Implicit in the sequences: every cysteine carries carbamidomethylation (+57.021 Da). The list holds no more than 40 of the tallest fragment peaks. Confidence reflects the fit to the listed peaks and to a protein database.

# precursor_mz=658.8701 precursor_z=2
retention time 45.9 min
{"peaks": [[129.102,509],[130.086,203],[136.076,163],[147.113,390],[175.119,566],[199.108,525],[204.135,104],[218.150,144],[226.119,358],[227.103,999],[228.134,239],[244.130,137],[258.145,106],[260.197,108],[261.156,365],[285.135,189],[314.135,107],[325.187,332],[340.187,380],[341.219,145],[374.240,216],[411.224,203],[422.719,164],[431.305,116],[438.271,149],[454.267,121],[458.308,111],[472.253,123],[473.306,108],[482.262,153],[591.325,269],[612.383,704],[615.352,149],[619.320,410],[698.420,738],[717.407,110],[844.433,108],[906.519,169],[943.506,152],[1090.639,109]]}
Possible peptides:
1. PELAAHPQVLNK (99%)
Precursor mass error: +0.6 ppm | Intensity explained: 74% | Taxon: Homo sapiens | Neutral mass: 1315.726 Da
Peak assignments:
227.103: b2
698.420: y6
199.108: a2
129.102: y1-H2O
619.320: b6
147.113: y1
340.187: b3
261.156: y2
226.119: internal PQ
325.187: internal PQV
591.325: a6
228.134: internal QV
374.240: y3
130.086: y1-NH3
411.224: b4
906.519: y8
422.719: b8(2+)
482.262: b5
943.506: b9
438.271: internal PQVL
341.219: internal QVL
244.130: y2-NH3
472.253: b9(2+)
454.267: a5
1090.639: y10
844.433: b8
473.306: y4

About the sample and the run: Source organism: Homo sapiens. MS/MS fragmentation: HCD.